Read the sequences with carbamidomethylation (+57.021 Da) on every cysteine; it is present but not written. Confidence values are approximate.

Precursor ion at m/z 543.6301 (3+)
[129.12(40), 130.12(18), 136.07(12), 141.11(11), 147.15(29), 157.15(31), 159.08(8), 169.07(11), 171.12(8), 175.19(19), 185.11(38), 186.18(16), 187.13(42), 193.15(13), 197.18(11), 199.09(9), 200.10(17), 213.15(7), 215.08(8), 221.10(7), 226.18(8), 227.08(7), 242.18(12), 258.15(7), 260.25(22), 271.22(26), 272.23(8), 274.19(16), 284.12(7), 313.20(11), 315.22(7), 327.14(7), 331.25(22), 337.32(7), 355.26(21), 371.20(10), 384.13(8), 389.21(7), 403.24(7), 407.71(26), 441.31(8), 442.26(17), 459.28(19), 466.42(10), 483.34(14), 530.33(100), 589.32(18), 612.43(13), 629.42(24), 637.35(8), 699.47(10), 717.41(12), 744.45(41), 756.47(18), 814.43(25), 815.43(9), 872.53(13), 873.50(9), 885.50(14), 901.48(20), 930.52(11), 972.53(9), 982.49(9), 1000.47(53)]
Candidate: KLLQESGEDVAQAIK
Probability correct: 99%
Mods: none
Calculated mass: 1627.8781 Da
Precursor mass error: -5.9 ppm
Intensity explained: 48%
Bonds covered: 12 of 14
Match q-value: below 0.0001
Protein match: Cation/H+ exchanger transmembrane domain-containing protein (AB1Y20_016835, A0AB34ID18)
Location: 653-667
Protein's organism: Prymnesium parvum
Peak assignments:
- y_5, 530.33
- b_9, 1000.47
- y_7, 744.45
- y_1-H2O, 129.12
- y_1, 147.15
- y_6, 629.42
- y_3, 331.25
- y_2, 260.25
- b_3, 355.26
- y_4, 459.28
- b_7, 756.47
- y_4-NH3, 442.26
- b_4, 483.34
- b_8, 885.50
- b_5, 612.43
- y_9, 930.52
- y_3-H2O, 313.20
- b_6, 699.47
- b_9-H2O, 982.49
- y_4-H2O, 441.31
- b_3-H2O, 337.32
- a_3, 327.14
- y_6^2+, 315.22

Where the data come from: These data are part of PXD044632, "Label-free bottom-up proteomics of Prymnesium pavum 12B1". Sample: Prymnesium parvum. Experimental condition: strain: 12B1; material: lyophilized cell pellet; extract: tryptic peptides (urea/SDS lysate). Enzyme used for proteolysis: trypsin. Acquisition: HCD on Orbitrap Fusion. Fragment m/z values are accurate only to about 0.5.